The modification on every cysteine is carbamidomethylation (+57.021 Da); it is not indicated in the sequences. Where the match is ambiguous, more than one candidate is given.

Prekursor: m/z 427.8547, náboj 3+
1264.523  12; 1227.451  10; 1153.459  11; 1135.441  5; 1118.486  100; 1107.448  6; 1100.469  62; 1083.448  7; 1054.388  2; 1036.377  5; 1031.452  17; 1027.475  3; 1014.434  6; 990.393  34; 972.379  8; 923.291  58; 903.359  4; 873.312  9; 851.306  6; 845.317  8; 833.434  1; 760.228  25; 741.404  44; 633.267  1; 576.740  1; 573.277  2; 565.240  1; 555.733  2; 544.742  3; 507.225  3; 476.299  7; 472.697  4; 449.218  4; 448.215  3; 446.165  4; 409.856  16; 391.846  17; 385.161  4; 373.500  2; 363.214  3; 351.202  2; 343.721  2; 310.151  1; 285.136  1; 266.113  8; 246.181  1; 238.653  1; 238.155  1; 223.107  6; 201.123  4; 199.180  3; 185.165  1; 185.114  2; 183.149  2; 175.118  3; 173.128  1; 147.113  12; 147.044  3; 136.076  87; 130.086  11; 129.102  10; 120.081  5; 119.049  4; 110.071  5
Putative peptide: YSYVCPDLVK, carrying a calcium ion in place of two protons (+37.947 Da) at an undetermined site, probability 85%
Organism: Homo sapiens; Measured neutral mass: 1280.542 Da
Fragment assignments:
1118.486 y9
136.076 immonium Y
1100.469 y9-H2O
923.291 b7
1031.452 y8
147.113 y1
130.086 y1-NH3
129.102 y1-H2O
1107.448 a9
223.107 a2
1014.434 y8-NH3
1036.377 b8
1135.441 b9
385.161 y6++
507.225 y8-H2O++
373.500 y9+++
246.181 y2

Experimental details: The sample was prepared from Homo sapiens. Affinity purification-mass spectrometry of Twin-Strep-tagged PD-1 expressed in Jurkat T cells to define the PD-1 interactome after contact with Raji B cells, with or without PD-L1 and the superantigen SEE. Cells were lysed before or 2 and 5 min after contact, with untagged PD-1 Jurkat cells as specificity controls, in three biological replicates. The runs here are peak lists from data-dependent runs used for spectral library building. Sample details: strain: Jurkat T cells with Raji B cells; material: cell lysate; extract: Strep-Tactin affinity purification of PD-1 complexes. Digested with trypsin. Analysis was carried out on Orbitrap Fusion Lumos. Peaks come from MaxQuant's processed lists, in which most multiply charged fragments are given as 1+.